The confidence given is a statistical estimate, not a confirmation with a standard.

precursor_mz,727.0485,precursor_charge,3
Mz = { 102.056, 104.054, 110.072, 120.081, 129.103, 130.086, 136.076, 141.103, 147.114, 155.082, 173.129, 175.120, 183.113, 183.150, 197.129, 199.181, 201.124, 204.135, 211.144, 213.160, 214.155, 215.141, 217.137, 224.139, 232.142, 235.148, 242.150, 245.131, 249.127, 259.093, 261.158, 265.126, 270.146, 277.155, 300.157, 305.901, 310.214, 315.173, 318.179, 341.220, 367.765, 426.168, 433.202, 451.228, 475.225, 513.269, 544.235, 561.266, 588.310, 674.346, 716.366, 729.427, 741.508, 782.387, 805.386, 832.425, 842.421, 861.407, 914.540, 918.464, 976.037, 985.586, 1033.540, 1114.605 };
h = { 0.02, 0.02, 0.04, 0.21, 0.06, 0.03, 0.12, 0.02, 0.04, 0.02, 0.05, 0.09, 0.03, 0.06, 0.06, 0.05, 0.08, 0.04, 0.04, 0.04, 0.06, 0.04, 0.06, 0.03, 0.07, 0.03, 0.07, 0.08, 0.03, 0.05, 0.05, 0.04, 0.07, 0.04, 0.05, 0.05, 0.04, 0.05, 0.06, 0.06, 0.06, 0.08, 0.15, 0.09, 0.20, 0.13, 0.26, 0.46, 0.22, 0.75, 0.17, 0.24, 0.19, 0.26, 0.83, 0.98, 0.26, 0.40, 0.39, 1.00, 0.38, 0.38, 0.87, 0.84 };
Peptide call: LGVSTIYGIEEVLMIQDNGK
Estimated probability: 0.90
Other contenders: none
Chemical formula: C96H159N23O32S
Error: -0.3 ppm
Intensity explained: 45%
Observed mass: 2178.124 Da
Peak annotations: 102.06: immonium E, 104.05: immonium M, 129.10: y1-H2O, 130.09: y1-NH3, 136.08: immonium Y, 147.11: y1, 197.13: int(TI-H2O), 204.14: y2, 213.16: int(VL), 214.16: int(IQ-CO), 215.14: int(TI), 217.14: int(LM-CO), 242.15: int(IQ), 245.13: int(LM), 259.09: int(EE), 277.16: int(IY), 300.16: int(GIE), 318.18: y3, 433.20: y4, 451.23: y8-NH3 2+, 544.24: y5-NH3, 561.27: y5, 674.35: y6, 805.39: y7, 918.46: y8, 1033.54: b10

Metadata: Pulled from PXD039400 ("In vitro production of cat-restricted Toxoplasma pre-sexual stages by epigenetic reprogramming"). The study covers Homo sapiens and Toxoplasma gondii RH. The study tests whether the transcription factors AP2XII-1 and AP2XI-2 repress merozoite genes in Toxoplasma tachyzoites. Human fibroblasts were infected with an RH strain in which both factors carry auxin-inducible degrons. The cells were treated with indole-3-acetic acid for 24, 32 or 48 h or mock-treated, and whole-proteome changes were measured in three biological replicates per condition. Experimental condition: strain: RH AP2XII-1 mAID / AP2XI-2 mAID; material: infected human foreskin fibroblast cells; genotype: AP2XII-1 and AP2XI-2 conditional double knockdown (auxin-inducible degron); treatment: indole-3-acetic acid (AP2 depletion); time: 48 h; medium: DMEM with 10% fetal bovine serum. Cleavage enzyme: trypsin. The instrument was Q Exactive HF.